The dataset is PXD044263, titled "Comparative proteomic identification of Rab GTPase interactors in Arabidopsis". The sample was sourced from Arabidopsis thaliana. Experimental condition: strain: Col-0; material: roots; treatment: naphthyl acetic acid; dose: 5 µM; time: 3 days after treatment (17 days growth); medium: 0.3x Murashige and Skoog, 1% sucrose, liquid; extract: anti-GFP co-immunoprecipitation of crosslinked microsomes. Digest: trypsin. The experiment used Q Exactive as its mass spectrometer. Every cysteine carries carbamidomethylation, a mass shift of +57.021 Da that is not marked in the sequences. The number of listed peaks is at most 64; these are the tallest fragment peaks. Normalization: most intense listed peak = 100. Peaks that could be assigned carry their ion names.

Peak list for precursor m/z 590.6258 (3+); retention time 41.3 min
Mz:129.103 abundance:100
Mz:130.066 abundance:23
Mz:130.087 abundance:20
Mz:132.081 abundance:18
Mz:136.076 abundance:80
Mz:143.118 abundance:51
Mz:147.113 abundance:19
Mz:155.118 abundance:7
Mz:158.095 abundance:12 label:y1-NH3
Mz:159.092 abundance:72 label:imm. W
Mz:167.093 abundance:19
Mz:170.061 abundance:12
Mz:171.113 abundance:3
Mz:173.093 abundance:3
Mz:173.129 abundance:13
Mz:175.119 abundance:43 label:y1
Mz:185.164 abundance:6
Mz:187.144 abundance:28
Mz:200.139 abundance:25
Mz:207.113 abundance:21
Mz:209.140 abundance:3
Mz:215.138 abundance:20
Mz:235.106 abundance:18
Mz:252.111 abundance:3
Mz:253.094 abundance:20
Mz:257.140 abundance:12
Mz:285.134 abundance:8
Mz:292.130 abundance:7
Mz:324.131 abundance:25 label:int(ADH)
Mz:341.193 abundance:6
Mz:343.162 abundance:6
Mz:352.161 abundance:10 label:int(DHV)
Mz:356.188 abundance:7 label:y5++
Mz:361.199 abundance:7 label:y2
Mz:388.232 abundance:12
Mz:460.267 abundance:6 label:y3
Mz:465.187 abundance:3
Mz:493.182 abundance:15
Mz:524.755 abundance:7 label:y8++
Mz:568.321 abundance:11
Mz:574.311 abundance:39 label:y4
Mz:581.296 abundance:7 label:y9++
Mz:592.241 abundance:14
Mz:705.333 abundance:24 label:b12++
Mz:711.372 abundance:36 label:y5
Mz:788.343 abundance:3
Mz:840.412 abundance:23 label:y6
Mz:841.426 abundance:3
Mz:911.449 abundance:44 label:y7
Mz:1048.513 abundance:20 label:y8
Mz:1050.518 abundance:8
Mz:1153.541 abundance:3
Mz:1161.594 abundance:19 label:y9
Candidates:
- WADHVLHAEHNVWR 99%
Molecular formula: C81H112N26O20 | Monoisotopic mass: 1768.8546 Da | Matched intensity: 39% | Cleavages seen: 9 of 13 | Order not fixed by the main ion series: W1-V5